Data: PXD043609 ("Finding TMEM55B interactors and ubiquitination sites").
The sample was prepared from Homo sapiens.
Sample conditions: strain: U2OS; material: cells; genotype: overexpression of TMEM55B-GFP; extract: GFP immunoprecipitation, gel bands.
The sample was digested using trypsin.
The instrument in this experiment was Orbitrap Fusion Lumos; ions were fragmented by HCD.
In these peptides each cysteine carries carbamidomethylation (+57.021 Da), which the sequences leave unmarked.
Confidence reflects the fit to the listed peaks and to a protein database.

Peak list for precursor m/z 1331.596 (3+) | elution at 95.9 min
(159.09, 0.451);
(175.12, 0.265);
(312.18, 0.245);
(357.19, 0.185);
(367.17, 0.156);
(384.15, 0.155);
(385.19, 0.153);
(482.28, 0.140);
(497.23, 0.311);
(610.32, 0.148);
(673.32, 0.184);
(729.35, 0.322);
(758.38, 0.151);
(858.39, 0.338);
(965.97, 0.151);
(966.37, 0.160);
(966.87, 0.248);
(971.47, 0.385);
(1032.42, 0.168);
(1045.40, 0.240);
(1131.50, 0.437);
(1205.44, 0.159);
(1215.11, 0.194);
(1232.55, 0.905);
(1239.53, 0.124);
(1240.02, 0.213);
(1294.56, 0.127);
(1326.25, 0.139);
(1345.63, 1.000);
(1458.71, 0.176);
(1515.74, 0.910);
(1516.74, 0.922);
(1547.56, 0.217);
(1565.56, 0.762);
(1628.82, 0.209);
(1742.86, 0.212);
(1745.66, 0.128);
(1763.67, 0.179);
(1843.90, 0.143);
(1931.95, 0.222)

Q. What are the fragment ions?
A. {"175.12": "y1 +R", "312.18": "y2 +H", "482.28": "y4 +GI", "729.35": "y6 +CS", "858.39": "y7 +E", "971.47": "y8 +I", "1131.50": "y9 +C", "1232.55": "y10 +T", "1345.63": "y11 +L", "673.32": "y11++", "1458.71": "y12 +I", "1515.74": "y13 +G", "758.38": "y13++", "1628.82": "y14 +L", "1742.86": "y15 +N", "1843.90": "y16 +T", "965.97": "y17++ +S", "497.23": "b5", "610.32": "b6 +I", "1045.40": "b9 +CCD", "1205.44": "b10 +C", "1565.56": "b14", "1763.67": "b16 +PT", "1547.56": "b14-H2O", "1745.66": "b16-H2O", "367.17": "PTW-H2O internal", "384.15": "PGND internal", "385.19": "PTW internal", "159.09": "Imm-W", "1516.74": "y13 isotope"}

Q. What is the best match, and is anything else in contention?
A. LPGNDICCDCGSSEPTWLSTNLGILTCIECSGIHR - 99%